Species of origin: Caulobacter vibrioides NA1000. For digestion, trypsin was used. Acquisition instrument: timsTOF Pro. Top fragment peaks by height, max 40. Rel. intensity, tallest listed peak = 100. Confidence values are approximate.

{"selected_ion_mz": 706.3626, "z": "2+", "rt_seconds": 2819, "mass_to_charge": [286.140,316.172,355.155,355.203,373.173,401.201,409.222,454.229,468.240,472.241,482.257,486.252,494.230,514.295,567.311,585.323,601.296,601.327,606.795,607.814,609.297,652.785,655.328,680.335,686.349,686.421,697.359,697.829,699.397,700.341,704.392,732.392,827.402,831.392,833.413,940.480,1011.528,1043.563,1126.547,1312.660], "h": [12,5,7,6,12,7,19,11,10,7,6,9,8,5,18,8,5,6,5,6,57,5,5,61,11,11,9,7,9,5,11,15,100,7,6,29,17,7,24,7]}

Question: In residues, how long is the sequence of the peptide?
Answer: 13 amino acid residues.

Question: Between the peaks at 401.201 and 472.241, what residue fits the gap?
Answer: It works out to 71.040, which fits alanine (A) (residue mass 71.037).

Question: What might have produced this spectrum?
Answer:
1. VSVDALFAEAYAR: very high

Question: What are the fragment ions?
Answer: 827.402 y7+ | 680.335 y6+ | 609.297 y5+ | 940.480 y8+ | 1126.547 y10+ | 409.222 y3+ | 567.311 b6-H2O+ | 1011.528 y9+ | 732.392 b7+ | 286.140 int. VDA | 373.173 int. SVDA | 454.229 b5-H2O+ | 704.392 a7+ | 697.359 p-H2O++ | 585.323 b6+ | 472.241 b5+ | 401.201 b4+ | 1312.660 y12+

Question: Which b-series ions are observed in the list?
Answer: b4, b5, b6 and b7.

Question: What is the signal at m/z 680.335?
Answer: Assignment for m/z 680.335: y6+, i.e. the last 6 residues (AEAYAR), charge 1+.

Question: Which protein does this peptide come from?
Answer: Guanine deaminase (CCNA_02699, A0A0H3CCV3), residues 137 to 149.

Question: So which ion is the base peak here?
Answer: mz=827.402; ion=y7+; description=the last 7 residues (FAEAYAR), charge 1+